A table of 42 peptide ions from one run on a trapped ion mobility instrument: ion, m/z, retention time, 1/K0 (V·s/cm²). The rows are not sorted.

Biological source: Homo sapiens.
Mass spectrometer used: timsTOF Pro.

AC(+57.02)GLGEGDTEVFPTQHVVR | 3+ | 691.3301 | 51.5 min | 0.907
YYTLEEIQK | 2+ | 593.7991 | 46.0 min | 0.904
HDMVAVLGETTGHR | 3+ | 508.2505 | 37.0 min | 0.831
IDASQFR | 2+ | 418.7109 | 31.8 min | 0.771
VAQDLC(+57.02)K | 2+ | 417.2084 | 14.4 min | 0.758
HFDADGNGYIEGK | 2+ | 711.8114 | 32.2 min | 0.990
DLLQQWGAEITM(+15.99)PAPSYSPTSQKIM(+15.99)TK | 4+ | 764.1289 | 83.9 min | 1.011
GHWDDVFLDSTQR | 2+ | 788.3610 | 57.4 min | 1.053
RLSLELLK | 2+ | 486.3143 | 49.5 min | 0.897
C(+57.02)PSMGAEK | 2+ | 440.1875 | 10.5 min | 0.775
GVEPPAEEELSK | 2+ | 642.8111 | 37.2 min | 0.935
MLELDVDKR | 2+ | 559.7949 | 39.3 min | 0.912
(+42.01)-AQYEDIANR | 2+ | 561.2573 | 35.8 min | 0.893
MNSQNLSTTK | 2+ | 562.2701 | 17.0 min | 0.888
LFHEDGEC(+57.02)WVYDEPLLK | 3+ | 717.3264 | 74.0 min | 0.895
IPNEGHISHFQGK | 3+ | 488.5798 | 24.0 min | 0.767
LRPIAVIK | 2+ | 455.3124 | 34.2 min | 0.865
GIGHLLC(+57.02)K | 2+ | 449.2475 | 27.5 min | 0.808
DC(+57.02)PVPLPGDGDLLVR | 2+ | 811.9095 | 76.0 min | 1.056
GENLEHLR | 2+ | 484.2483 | 20.4 min | 0.837
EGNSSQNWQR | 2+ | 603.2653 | 15.2 min | 0.891
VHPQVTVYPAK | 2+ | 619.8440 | 29.2 min | 0.951
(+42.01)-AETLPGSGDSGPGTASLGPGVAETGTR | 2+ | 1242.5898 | 65.9 min | 1.324
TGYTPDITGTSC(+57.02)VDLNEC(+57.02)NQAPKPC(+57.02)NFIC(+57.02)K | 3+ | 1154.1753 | 66.0 min | 1.102
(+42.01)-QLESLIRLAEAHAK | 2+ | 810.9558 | 50.0 min | 1.141
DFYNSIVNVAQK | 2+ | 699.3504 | 66.8 min | 0.997
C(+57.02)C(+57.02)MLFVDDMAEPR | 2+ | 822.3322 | 68.7 min | 1.084
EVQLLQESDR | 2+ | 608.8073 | 40.0 min | 0.923
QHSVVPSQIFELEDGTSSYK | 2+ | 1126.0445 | 66.3 min | 1.253
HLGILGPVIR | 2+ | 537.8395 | 51.7 min | 0.892
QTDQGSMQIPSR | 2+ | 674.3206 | 31.5 min | 0.965
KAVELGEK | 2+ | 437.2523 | 4.5 min | 0.790
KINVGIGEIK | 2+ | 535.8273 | 39.0 min | 0.897
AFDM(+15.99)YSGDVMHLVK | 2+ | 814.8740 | 61.6 min | 1.128
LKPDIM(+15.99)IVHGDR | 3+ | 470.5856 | 34.1 min | 0.802
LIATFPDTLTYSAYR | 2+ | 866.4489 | 75.9 min | 1.112
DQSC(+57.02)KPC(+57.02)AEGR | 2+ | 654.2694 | 3.1 min | 0.927
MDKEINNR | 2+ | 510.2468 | 1.3 min | 0.844
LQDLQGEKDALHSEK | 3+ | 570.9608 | 28.5 min | 0.887
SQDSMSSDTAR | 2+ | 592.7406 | 11.8 min | 0.884
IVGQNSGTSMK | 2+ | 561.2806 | 19.6 min | 0.897
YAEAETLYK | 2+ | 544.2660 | 34.0 min | 0.885